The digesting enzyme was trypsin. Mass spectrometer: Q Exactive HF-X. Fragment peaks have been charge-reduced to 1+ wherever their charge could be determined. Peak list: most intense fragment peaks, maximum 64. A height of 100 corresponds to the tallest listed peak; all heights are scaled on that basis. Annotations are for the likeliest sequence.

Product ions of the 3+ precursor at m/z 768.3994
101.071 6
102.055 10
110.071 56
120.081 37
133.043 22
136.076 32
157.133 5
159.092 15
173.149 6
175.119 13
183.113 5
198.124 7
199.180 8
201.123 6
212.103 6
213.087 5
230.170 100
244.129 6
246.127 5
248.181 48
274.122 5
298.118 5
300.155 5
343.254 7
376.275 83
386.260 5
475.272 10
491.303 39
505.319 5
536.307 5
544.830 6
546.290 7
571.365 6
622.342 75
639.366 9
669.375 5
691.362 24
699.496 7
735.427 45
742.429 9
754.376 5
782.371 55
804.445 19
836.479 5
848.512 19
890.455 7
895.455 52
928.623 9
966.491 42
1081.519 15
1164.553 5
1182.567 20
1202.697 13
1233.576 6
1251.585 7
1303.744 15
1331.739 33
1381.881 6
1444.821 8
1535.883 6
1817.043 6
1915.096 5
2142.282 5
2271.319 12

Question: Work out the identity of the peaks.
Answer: 376.275 (y1) | 491.303 (y2) | 735.427 (y4) | 848.512 (y5) | 475.272 (b3) | 622.342 (b4) | 782.371 (b5) | 895.455 (b6) | 966.491 (b7) | 1081.519 (b8) | 1182.567 (b9) | 1164.553 (b9-H2O) | 754.376 (a5) | 246.127 (internal C[Carbamidomethyl]L-CO) | 274.122 (internal C[Carbamidomethyl]L) | 300.155 (internal LAD) | 120.081 (immonium F) | 133.043 (immonium C(cam)) | 230.170 (whole tag)

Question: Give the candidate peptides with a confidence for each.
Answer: [TMT6plex]-SGTFC[Carbamidomethyl]LADTC[Carbamidomethyl]LLLMDK[TMT6plex] (firm, 99%)

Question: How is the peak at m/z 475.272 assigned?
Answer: The peak at m/z 475.272 is assigned to b3, which represents the first 3 residues (SGT), charge 1+.

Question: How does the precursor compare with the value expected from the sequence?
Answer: The theoretical m/z is 768.3998, which gives an error of -0.6 ppm.

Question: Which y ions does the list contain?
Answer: y1, y2, y4 and y5.